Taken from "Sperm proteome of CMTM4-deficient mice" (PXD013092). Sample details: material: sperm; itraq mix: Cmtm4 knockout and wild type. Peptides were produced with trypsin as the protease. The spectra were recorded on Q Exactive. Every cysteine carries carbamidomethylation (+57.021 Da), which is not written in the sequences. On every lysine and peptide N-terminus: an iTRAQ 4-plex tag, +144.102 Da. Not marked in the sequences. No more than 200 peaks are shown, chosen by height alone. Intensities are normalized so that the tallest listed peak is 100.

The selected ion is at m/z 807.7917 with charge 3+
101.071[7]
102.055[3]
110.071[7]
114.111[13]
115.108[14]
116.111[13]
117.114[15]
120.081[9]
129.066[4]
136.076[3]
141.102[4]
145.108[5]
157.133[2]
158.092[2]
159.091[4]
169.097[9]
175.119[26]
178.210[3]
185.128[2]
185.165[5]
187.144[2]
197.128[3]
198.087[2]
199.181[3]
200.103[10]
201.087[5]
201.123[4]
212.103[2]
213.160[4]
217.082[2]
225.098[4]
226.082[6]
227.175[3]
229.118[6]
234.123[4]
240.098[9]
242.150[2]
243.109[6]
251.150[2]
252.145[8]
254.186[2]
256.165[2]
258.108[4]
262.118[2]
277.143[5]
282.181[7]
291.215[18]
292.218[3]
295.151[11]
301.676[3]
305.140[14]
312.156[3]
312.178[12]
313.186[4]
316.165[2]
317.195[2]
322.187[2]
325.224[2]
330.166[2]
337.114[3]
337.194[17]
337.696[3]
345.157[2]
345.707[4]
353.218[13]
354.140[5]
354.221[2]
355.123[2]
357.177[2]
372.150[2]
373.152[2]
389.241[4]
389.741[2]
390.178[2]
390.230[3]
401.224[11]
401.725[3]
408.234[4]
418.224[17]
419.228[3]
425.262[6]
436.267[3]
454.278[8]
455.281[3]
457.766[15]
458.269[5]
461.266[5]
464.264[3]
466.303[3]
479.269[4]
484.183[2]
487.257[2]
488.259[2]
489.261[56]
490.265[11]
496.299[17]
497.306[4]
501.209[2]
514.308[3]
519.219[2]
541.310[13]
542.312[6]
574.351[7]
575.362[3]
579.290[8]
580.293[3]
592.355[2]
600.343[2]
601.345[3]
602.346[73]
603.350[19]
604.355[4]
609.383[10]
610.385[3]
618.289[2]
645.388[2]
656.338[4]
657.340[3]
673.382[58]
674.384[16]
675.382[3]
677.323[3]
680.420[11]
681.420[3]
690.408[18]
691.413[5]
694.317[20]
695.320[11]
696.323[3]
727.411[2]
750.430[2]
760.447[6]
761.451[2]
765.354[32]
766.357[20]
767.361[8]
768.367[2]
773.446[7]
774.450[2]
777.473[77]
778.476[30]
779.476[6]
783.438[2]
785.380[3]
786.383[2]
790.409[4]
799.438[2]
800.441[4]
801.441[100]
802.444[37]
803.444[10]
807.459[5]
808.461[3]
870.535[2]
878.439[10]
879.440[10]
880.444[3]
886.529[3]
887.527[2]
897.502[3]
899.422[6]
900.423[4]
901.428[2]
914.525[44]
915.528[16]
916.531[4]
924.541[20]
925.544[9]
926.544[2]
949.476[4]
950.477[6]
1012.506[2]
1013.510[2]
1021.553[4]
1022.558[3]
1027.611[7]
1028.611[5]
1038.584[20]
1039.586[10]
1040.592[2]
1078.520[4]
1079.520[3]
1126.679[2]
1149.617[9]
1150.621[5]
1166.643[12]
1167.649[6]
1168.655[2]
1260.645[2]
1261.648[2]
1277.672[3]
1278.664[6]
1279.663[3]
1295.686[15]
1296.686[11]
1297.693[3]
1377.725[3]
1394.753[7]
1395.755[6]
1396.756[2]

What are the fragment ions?
175.119: y1
312.178: y2
425.262: y3
496.299: y4
609.383: y5
680.420: y6
777.473: y7
389.241: y7²⁺
924.541: y8
1038.584: y9
1166.643: y10
1295.686: y11
1394.753: y12
305.140: b1
418.224: b2
489.261: b3
602.346: b4
673.382: b5
801.441: b6
914.525: b7
1027.611: b8
1126.679: b9
158.092: y1-NH3
295.151: y2-NH3
408.234: y3-NH3
479.269: y4-NH3
592.355: y5-NH3
760.447: y7-NH3
1021.553: y9-NH3
1149.617: y10-NH3
1277.672: y11-H2O
1278.664: y11-NH3
1377.725: y12-NH3
783.438: b6-H2O
897.502: b7-NH3
277.143: a1
390.230: a2
461.266: a3
574.351: a4
645.388: a5
773.446: a6
886.529: a7
141.102: internal-PA-CO
157.133: internal-IA-CO
169.097: internal-PA
185.128: internal-IA
185.165: internal-LV-CO
199.181: internal-LL-CO
200.103: internal-AQ
201.123: internal-VE-CO
213.160: internal-LV
227.175: internal-LL
229.118: internal-VE
234.123: internal-NF-CO
240.098: internal-EQ-H2O
242.150: internal-QL
243.109: internal-QN
251.150: internal-IH
256.165: internal-ALA
258.108: internal-EQ
262.118: internal-NF
282.181: internal-PAI
313.186: internal-LAQ
316.165: internal-FPA
322.187: internal-AIH
353.218: internal-PAIA
354.140: internal-EQN-H2O
357.177: internal-VEQ
372.150: internal-EQN
390.178: internal-QNF
466.303: internal-PAIAI
519.219: internal-EQNF
101.071: immonium Q
102.055: immonium E
110.071: immonium H
120.081: immonium F
145.108: tag ion
114.111: reporter
115.108: reporter
116.111: reporter
117.114: reporter
354.221: internal-PAIA iso1
389.741: y7²⁺ iso1
419.228: b2 iso1
490.265: b3 iso1
497.306: y4 iso1
603.350: b4 iso1
604.355: b4 iso2
610.385: y5 iso1
674.384: b5 iso1
675.382: b5 iso2
681.420: y6 iso1
761.451: y7-NH3 iso1
774.450: a6 iso1
778.476: y7 iso1
779.476: y7 iso2
802.444: b6 iso1
803.444: b6 iso2
887.527: a7 iso1
915.528: b7 iso1
916.531: b7 iso2
925.544: y8 iso1
926.544: y8 iso2
1022.558: y9-NH3 iso1
1028.611: b8 iso1
1039.586: y9 iso1
1040.592: y9 iso2
1150.621: y10-NH3 iso1
1167.649: y10 iso1
1168.655: y10 iso2
1279.663: y11-NH3 iso1
1296.686: y11 iso1
1297.693: y11 iso2
1395.755: y12 iso1
1396.756: y12 iso2

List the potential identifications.
* CIALAQLLVEQNFPAIAIHR, 99%

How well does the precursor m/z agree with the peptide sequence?
The expected m/z is 807.7901, making the error +2.0 ppm.

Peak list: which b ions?
b1, b2, b3, b4, b5, b6, b7, b8 and b9.